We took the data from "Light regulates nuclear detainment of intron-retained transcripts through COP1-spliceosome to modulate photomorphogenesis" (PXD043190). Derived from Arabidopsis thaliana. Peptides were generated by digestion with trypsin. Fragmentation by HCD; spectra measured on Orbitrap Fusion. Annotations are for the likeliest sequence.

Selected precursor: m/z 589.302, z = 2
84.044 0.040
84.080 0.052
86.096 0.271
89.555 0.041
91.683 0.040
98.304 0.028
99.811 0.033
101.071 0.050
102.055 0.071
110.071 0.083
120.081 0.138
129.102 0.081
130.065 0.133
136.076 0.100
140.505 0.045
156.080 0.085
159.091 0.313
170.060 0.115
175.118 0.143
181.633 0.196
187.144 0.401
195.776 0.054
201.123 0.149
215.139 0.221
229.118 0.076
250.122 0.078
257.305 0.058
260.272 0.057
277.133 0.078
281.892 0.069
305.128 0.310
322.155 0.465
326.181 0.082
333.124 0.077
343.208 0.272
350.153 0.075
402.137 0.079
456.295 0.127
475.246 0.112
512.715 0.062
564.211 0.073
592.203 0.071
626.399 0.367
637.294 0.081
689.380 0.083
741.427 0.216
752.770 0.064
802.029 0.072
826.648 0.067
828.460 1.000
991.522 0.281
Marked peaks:
- L/I immonium, 86.10
- Y immonium, 136.08
- W immonium, 159.09
- y1, 175.12
- a2, 322.16
- y3-17, 326.18
- y3, 343.21
- b2, 350.15
- y4, 456.30
- y6, 626.40
- y7, 741.43
- y8, 828.46
- y9, 991.52
Hits:
#1 WYSDGLLPAR, almost certain, 99%
Chemical formula: C55H80N14O15
Explained intensity: 51%
Cleavages seen: 7 of 9
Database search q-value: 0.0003